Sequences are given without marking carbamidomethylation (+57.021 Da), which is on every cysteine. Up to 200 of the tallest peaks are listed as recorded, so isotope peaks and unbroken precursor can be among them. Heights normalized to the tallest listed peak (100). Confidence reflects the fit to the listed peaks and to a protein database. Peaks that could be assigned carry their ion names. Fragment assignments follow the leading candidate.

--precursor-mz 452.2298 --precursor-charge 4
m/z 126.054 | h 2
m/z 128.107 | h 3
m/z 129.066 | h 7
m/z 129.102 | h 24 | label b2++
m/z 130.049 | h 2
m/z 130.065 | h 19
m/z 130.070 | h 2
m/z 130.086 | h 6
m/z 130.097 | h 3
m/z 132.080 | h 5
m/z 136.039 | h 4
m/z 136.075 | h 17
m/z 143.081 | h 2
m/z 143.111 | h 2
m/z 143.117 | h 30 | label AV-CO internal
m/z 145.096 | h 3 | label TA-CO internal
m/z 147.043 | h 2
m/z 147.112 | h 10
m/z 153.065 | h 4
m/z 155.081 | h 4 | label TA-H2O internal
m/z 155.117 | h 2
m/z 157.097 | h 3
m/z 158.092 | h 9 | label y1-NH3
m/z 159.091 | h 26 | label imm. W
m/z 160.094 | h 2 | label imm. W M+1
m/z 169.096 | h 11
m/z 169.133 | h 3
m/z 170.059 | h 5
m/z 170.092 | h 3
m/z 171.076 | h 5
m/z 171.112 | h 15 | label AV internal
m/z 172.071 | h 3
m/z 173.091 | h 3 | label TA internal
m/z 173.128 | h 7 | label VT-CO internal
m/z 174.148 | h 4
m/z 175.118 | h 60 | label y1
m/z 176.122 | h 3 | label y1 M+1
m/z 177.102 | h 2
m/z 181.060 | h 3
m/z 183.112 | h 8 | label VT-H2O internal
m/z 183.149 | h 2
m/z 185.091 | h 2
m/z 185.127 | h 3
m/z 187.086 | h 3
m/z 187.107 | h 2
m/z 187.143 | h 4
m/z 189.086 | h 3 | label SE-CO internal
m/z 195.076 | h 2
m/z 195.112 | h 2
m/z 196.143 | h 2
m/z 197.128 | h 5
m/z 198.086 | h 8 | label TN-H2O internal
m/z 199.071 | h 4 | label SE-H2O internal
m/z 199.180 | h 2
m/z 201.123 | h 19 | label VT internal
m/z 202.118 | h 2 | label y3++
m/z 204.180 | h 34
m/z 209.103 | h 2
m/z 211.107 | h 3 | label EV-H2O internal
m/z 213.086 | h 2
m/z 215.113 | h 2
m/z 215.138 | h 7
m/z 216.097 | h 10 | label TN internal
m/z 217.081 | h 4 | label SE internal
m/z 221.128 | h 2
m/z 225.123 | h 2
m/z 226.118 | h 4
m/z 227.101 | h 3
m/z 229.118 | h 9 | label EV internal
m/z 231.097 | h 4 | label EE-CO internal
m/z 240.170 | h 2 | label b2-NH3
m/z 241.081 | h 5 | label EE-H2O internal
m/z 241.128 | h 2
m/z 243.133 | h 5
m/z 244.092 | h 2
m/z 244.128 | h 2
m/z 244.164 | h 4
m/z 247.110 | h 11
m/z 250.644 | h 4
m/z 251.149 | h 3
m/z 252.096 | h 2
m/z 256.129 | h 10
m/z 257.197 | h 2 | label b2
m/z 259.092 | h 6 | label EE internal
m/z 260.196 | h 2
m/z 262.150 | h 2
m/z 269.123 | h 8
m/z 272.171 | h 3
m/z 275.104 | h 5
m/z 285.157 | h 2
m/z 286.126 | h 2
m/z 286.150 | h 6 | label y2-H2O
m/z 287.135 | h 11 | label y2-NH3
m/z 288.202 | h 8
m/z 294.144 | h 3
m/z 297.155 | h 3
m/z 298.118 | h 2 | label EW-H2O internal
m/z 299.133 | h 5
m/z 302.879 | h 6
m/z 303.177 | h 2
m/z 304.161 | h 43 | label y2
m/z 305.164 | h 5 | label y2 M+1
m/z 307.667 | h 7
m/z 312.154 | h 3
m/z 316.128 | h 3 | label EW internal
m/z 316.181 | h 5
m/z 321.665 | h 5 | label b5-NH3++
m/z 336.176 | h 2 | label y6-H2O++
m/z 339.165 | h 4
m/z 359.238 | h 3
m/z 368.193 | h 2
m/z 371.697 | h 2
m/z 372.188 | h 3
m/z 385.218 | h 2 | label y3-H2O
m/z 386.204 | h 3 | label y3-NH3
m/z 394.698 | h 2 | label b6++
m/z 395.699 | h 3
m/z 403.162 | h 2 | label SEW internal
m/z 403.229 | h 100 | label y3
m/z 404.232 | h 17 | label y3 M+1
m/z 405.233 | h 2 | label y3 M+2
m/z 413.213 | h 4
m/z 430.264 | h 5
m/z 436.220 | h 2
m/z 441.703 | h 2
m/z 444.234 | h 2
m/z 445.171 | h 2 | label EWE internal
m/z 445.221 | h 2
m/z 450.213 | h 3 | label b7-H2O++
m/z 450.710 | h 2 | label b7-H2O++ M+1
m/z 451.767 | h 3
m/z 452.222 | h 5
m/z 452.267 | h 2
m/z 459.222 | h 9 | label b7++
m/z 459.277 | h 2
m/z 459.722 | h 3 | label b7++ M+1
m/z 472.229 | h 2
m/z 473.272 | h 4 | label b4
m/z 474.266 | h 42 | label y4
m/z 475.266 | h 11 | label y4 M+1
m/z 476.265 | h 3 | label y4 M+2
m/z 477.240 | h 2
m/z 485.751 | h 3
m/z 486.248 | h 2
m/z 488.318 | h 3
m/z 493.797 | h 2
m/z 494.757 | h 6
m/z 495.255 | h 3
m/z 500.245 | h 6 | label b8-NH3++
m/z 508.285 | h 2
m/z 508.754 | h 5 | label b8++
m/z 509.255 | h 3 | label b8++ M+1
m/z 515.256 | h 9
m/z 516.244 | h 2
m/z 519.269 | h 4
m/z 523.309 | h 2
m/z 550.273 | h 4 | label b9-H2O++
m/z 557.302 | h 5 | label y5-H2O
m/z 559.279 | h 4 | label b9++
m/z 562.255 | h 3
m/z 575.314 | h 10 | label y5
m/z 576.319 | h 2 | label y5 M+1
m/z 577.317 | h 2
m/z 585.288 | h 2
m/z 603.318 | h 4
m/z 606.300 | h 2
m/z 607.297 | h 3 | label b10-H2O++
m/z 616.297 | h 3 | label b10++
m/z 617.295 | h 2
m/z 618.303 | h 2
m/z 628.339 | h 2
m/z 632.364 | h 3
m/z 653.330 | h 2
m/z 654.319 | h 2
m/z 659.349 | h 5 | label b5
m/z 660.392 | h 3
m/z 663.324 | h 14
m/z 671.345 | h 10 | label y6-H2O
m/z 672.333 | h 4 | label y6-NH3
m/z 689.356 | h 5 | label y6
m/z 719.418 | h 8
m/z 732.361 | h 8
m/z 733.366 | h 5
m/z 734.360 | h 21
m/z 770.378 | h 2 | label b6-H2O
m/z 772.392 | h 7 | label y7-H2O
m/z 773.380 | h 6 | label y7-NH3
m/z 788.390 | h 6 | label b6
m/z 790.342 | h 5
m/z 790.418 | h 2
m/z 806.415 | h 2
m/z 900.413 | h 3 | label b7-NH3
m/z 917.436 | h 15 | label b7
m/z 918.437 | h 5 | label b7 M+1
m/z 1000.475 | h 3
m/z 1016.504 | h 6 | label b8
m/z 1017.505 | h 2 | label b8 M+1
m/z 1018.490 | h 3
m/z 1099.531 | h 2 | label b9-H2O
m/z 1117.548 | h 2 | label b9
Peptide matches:
#1 KKSEWEEVTNTAVER [99%]
Chemical formula: C77H124N22O28
Precursor error: -3.0 ppm
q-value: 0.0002
Organism: Mus musculus
Precursor neutral mass: 1804.890 Da
Order not fixed by the main ion series: S3-E4

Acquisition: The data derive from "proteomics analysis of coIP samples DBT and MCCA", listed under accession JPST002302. Taxonomy: Mus musculus. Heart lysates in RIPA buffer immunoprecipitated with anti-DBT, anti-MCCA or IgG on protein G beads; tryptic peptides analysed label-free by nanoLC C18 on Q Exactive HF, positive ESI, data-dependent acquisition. Experimental condition: genotype: wild type; treatment: anti-MCCA antibody pull-down. Proteolysis was carried out with trypsin. Precursor fragmentation: HCD.